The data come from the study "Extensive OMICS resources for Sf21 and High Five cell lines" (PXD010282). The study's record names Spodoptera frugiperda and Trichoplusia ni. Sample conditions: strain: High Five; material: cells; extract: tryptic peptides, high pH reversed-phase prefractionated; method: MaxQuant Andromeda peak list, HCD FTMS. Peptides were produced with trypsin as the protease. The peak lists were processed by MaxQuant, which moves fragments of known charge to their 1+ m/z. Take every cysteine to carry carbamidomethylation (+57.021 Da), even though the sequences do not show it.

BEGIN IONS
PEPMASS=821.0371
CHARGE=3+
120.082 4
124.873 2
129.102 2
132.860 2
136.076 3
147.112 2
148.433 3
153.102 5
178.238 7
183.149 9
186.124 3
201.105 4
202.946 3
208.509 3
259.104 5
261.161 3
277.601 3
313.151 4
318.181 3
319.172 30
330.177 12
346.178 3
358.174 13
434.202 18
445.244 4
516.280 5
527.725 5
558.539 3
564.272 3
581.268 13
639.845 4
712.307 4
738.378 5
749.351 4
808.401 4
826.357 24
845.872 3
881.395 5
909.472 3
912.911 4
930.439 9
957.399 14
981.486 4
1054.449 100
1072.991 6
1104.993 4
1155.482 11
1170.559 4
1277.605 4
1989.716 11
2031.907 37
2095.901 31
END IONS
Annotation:
y3 +GSR	319.172
y4 +N[+0.9840]	434.202
y5 +F	581.268
y6 +M	712.307
y7 +N	826.357
y8 +M	957.399
y9 +P	1054.449
y9(2+)	527.725
y10 +T	1155.482
b3 +GSN	259.104
b4 +V	358.174
b7 +LFM	749.351
a4	330.177
internal LF	261.161
Imm-F	120.082
Candidates, best first:
- GSNVLFMQSDGGLTPMNMFN[+0.9840]GSR [99%]
Modified residues: deamidation on N20 | Precursor mass error: +0.9 ppm | Bonds covered: 11 of 22 | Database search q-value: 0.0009 | Organism: Trichoplusia ni | Neutral mass: 2460.089 Da